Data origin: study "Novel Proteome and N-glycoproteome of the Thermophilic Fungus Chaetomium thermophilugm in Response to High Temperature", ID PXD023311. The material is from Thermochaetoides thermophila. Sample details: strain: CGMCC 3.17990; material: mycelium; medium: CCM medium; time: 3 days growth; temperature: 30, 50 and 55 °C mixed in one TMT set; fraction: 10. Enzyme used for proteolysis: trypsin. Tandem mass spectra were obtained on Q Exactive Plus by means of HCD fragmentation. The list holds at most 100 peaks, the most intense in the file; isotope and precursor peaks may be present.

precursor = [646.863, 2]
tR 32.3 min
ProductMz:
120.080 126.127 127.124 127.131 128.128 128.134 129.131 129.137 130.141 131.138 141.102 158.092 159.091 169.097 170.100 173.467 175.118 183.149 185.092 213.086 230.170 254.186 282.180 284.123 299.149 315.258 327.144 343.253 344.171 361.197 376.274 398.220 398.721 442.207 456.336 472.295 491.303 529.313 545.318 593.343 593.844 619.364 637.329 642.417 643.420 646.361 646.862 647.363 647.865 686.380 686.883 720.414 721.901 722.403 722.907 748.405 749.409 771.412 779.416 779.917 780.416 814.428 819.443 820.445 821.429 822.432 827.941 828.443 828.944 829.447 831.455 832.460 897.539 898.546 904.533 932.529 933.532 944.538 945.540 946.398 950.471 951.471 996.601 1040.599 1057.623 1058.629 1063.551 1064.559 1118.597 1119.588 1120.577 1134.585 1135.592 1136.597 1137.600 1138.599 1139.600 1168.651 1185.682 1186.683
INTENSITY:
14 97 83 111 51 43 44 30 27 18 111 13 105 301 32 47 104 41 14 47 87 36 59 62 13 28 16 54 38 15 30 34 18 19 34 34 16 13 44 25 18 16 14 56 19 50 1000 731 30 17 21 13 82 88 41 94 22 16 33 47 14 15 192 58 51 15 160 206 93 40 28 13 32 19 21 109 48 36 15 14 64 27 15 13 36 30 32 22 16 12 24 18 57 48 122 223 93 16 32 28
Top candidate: [+229.1629]-LEFEAIWR - 99%
Calculated monoisotopic mass: 1291.7128 Da; Explained intensity: 54%; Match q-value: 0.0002; Precursor neutral mass: 1291.711 Da
What each peak is: imm. F at 120.080, reporter ion at 126.127, reporter ion at 127.124, reporter ion at 127.131, reporter ion at 128.128, reporter ion at 128.134, reporter ion at 129.131, reporter ion at 129.137, reporter ion at 130.141, reporter ion at 131.138, y1-NH3 at 158.092, imm. W at 159.091, y1 at 175.118, cleaved tag at 230.170, a1 at 315.258, b1 at 343.253, y2-NH3 at 344.171, y2 at 361.197, b2 at 472.295, y4 at 545.318, b3 at 619.364, precursor^2+ at 646.862, precursor^2+ iso1 at 647.363, precursor^2+ iso2 at 647.865, a4 at 720.414, b4 at 748.405, b4 iso1 at 749.409, b5 at 819.443, b5 iso1 at 820.445, y6 at 821.429, y6 iso1 at 822.432, a6 at 904.533, b6 at 932.529, b6 iso1 at 933.532, y7 at 950.471, y7 iso1 at 951.471, b7 at 1118.597